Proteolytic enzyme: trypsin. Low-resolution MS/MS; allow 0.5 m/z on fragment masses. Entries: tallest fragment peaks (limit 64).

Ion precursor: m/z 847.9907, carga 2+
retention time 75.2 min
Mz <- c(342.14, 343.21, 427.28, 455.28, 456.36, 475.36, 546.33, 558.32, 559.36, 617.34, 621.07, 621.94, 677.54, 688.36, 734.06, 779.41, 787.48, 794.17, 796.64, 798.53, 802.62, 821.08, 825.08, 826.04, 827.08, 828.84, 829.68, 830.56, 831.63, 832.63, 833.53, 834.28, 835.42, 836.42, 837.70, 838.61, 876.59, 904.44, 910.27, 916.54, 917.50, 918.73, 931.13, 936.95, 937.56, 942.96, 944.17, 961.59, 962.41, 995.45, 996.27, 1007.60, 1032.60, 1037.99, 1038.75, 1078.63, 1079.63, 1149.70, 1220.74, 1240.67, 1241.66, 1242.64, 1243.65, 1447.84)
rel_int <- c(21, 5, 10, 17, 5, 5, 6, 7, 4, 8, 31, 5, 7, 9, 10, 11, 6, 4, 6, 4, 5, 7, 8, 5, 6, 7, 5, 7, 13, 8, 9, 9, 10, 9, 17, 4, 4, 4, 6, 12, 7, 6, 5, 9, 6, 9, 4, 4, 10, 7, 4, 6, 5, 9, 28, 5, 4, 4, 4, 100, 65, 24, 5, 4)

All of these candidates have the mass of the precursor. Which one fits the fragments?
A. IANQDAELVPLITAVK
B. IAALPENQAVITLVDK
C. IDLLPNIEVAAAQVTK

C - IDLLPNIEVAAAQVTK. b and y ions that find a matching peak: 1 for A, 4 for B and 18 for C.

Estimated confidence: 99%
What each peak is: y(4) = 475.36 | y(5) = 546.33 | y(6) = 617.34 | y(7) = 688.36 | y(8) = 787.48 | y(9) = 916.54 | y(12) = 1240.67 | y(12)++ = 621.07 | y(13)++ = 677.54 | y(14)++ = 734.06 | b(3) = 342.14 | b(4) = 455.28 | b(7) = 779.41 | b(9) = 1007.60 | b(10) = 1078.63 | b(11) = 1149.70 | b(12) = 1220.74 | b(14) = 1447.84 | a(4) = 427.28 | b(4) M+1 = 456.36 | y(9) M+1 = 917.50 | b(10) M+1 = 1079.63 | y(12) M+1 = 1241.66